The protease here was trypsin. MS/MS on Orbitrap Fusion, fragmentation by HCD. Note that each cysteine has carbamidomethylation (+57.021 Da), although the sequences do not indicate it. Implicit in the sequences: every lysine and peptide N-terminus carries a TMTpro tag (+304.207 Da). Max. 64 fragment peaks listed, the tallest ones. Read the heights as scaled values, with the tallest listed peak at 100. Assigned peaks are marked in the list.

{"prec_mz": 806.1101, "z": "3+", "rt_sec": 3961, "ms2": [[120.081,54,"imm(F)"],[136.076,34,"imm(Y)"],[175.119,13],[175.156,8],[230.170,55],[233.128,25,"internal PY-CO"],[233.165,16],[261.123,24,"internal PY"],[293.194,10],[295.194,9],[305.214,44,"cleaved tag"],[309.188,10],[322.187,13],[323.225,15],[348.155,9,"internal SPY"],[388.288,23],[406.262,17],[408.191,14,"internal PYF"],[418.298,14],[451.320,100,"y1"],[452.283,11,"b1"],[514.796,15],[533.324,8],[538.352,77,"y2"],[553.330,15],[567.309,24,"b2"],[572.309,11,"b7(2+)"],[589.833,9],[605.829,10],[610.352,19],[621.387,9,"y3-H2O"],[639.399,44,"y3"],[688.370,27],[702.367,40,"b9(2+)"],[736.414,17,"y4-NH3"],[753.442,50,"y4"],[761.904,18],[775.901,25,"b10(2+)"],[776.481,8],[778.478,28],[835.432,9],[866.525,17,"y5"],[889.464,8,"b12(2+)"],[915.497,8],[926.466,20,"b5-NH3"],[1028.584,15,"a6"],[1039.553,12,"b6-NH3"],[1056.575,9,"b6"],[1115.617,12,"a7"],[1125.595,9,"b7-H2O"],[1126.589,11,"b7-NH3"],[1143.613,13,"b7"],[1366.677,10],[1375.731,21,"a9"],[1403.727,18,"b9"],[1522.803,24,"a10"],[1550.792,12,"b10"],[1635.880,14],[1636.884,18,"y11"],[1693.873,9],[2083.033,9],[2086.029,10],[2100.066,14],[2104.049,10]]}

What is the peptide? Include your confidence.
1) FDRGYISPYFINTSK, 99%

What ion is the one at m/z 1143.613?
m/z 1143.613 corresponds to b7, i.e. the first 7 residues (FDRGYIS), charge 1+.